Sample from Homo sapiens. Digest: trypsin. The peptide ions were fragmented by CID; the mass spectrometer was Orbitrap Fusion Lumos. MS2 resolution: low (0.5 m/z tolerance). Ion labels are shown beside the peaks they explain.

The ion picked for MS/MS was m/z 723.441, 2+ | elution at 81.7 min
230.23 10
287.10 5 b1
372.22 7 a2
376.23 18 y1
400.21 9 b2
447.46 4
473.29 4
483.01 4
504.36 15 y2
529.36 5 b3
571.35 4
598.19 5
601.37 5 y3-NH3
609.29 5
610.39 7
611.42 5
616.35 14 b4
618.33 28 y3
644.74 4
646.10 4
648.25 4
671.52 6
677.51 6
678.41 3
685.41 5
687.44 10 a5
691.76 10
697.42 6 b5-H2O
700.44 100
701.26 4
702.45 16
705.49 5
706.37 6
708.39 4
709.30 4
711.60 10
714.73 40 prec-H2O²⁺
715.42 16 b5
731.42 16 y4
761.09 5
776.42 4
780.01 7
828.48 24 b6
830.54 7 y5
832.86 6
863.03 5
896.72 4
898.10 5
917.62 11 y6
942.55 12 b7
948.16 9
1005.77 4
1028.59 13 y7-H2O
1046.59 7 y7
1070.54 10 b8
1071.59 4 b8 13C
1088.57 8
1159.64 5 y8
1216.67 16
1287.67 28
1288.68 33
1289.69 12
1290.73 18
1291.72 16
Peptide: (+229.16)-GLT(+27.99)SVINQK(+229.16) (highly likely)
Modified residues: a TMT 6/10/11-plex tag on the N-terminus, formylation on T3 and a TMT 6/10/11-plex tag on K9; Intensity explained: 41%; Backbone bonds with an ion: 8 of 8; Source protein: L-lactate dehydrogenase B chain (LDHB, P07195); Neutral mass: 1444.867 Da; Order not shown by the fragments: none